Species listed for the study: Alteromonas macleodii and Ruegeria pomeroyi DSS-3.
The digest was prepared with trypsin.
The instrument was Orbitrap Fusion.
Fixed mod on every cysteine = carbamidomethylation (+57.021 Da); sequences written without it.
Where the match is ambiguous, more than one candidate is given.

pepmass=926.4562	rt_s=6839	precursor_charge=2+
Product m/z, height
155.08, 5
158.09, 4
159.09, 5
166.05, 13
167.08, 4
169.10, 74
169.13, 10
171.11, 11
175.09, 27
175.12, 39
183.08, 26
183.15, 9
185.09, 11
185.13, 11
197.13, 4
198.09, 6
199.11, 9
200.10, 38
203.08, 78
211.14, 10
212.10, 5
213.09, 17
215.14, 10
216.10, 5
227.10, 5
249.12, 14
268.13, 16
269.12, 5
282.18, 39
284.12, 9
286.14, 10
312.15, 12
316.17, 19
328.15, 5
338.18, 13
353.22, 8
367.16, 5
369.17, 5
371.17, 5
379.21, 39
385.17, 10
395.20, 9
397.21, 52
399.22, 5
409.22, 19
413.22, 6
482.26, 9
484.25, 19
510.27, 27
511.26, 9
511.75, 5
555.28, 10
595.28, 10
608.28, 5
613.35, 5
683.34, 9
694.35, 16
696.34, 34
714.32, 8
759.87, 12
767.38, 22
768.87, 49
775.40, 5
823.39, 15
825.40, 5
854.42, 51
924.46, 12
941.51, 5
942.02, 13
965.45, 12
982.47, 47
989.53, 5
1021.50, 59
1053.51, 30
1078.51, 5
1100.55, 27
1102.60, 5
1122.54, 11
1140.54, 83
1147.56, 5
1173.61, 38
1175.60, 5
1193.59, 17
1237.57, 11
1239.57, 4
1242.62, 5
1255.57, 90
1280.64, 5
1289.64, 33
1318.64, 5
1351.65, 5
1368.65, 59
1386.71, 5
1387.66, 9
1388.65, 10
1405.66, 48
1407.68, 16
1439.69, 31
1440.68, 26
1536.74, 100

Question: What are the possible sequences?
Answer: MALPALDSAQSAWTAYR (prob. 0.99)

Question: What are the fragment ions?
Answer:
- y1-NH3+, 158.09
- imm W, 159.09
- int(PA), 169.10
- a2+, 175.09
- y1+, 175.12
- int(LP-CO), 183.15
- int(AL), 185.13
- int(QS-H2O), 198.09
- int(AQ), 200.10
- b2+, 203.08
- int(LP), 211.14
- int(QS), 216.10
- int(ALP), 282.18
- b3+, 316.17
- y2+, 338.18
- int(ALPA), 353.22
- int(PALD), 397.21
- y3+, 409.22
- b4+, 413.22
- b5+, 484.25
- y4+, 510.27
- int(PALDSA), 555.28
- y5+, 696.34
- y14-H2O++, 759.87
- y6+, 767.38
- y14++, 768.87
- y7+, 854.42
- y8-NH3+, 965.45
- y8+, 982.47
- y9+, 1053.51
- y10-H2O+, 1122.54
- y10+, 1140.54
- y11-H2O+, 1237.57
- y11+, 1255.57
- y12+, 1368.65
- y13+, 1439.69
- y14+, 1536.74

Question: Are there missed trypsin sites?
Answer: No missed sites.

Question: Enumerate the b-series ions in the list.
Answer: b2, b3, b4 and b5.